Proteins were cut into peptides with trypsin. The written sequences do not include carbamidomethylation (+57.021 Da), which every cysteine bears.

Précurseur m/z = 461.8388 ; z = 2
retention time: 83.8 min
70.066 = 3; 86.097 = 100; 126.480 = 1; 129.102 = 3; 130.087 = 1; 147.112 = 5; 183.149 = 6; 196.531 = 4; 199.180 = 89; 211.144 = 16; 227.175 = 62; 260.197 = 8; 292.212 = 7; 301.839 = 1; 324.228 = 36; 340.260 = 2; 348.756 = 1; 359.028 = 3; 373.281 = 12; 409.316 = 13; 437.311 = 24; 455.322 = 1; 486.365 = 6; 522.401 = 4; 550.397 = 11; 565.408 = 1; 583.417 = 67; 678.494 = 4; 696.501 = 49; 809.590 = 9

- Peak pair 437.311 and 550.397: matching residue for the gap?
  The peaks are 113.086 apart, matching leucine or isoleucine (L/I) with residue mass 113.084.

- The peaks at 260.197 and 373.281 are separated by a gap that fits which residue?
  A gap of 113.084 fits leucine or isoleucine (L/I), residue mass 113.084.

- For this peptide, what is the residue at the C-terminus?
  Lysine, K.

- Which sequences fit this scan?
  #1 LLLPLLLK | 99%

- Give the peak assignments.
  147.11  y_1 +K
260.20  y_2 +L
373.28  y_3 +L
486.37  y_4 +L
583.42  y_5 +P
292.21  y_5^2
696.50  y_6 +L
348.76  y_6^2
809.59  y_7 +L
227.18  b_2 +LL
340.26  b_3 +L
437.31  b_4 +P
550.40  b_5 +L
129.10  y_1-18
130.09  y_1-17
199.18  a_2
409.32  a_4
522.40  a_5
183.15  LP-28 internal
211.14  LP internal
324.23  LLP internal
70.07  Imm-P
86.10  Imm-L/I

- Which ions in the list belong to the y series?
  y1, y2, y3, y4, y5, y6 and y7.

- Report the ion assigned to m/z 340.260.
  At m/z 340.260 the ion is b_3, which denotes the first 3 residues (LLL), charge 1+.

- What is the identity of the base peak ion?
  That peak, m/z 86.097, is Imm-L/I: the immonium ion of leucine or isoleucine.